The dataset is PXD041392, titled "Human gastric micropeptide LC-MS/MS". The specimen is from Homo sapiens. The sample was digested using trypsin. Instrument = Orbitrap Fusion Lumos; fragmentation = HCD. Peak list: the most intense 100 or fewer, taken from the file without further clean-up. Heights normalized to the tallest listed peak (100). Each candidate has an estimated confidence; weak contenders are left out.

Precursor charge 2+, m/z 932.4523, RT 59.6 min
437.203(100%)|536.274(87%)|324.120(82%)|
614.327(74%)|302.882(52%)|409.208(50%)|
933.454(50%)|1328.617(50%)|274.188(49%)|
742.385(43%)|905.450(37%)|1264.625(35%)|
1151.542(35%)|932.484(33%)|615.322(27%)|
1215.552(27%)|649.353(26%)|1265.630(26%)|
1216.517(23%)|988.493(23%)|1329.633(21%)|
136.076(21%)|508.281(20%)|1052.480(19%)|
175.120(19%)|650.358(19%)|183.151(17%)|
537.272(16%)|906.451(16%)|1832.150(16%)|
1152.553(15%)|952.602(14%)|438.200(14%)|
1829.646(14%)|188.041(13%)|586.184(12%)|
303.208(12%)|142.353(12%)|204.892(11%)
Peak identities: 175.120 y1 +R, 274.188 y2 +V, 614.327 y5 +PQD, 742.385 y7 +GA, 905.450 y8 +Y, 1052.480 y9 +M(+15.99), 1215.552 y10 +Y, 324.120 b3 +(-17.03)-QDP, 437.203 b4 +L, 536.274 b5 +V, 649.353 b6 +L, 988.493 y9-CH4SO, 409.208 a4, 508.281 a5, 136.076 immonium Y, 537.272 b5 13C, 650.358 b6 13C, 906.451 y8 13C
Top candidate: (-17.03)-QDPLVLYM(+15.99)YGAPQDVR, 0.99
Molecular formula: C84H126N20O26S
Monoisotopic mass: 1862.8873 Da
Precursor error: +1.5 ppm
Share of listed intensity explained: 59%
Bonds covered: 10 of 15
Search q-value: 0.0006
Protein's organism: Homo sapiens
Order not fixed by the main ion series: Q1-P3, G10-A11, P12-D14